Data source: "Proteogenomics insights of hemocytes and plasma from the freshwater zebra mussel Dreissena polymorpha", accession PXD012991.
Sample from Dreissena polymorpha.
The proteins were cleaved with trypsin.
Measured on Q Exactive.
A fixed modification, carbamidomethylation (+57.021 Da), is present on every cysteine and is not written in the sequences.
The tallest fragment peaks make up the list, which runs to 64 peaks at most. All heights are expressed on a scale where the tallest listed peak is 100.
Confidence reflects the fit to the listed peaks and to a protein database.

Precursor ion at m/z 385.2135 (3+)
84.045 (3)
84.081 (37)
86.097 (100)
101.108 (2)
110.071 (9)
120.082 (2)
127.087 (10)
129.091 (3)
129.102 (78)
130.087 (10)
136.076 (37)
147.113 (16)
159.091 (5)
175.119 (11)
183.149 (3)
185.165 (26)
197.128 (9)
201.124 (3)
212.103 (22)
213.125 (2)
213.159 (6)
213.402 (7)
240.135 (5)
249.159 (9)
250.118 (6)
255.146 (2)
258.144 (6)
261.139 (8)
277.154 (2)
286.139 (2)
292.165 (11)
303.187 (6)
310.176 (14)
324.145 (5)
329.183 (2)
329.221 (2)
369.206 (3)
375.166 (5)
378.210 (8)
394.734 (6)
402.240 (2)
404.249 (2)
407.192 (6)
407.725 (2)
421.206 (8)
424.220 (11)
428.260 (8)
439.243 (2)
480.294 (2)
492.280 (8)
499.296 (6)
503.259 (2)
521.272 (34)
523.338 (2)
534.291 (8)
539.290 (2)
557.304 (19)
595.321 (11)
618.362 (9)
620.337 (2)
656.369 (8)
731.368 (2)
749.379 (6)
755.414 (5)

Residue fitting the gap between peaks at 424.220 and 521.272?
Observed difference: 97.052. Matching residue: proline (P). Residue mass: 97.053.

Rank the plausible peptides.
LYKEVPNYK
How sure: almost certain, 99%

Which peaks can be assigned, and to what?
84.045 (immonium E-H2O); 84.081 (immonium K-NH3); 86.097 (immonium L/I); 101.108 (immonium K); 129.102 (y1-H2O); 130.087 (y1-NH3); 136.076 (immonium Y); 147.113 (y1); 249.159 (a2); 261.139 (y4++); 277.154 (b2); 292.165 (y2-H2O); 310.176 (y2); 375.166 (internal-PNY); 407.192 (y3-NH3); 421.206 (internal-YKE); 424.220 (y3); 439.243 (y7++); 503.259 (y4-H2O); 521.272 (y4); 534.291 (b4); 620.337 (y5); 731.368 (y6-H2O); 749.379 (y6)

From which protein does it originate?
40S ribosomal protein S25 (DPMN_079627, A0A9D3YTG2), residues 57 to 65.

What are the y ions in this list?
y1, y2, y3, y4, y5, y6 and y7.

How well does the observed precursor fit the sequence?
Calc. m/z 385.2132, error +0.7 ppm.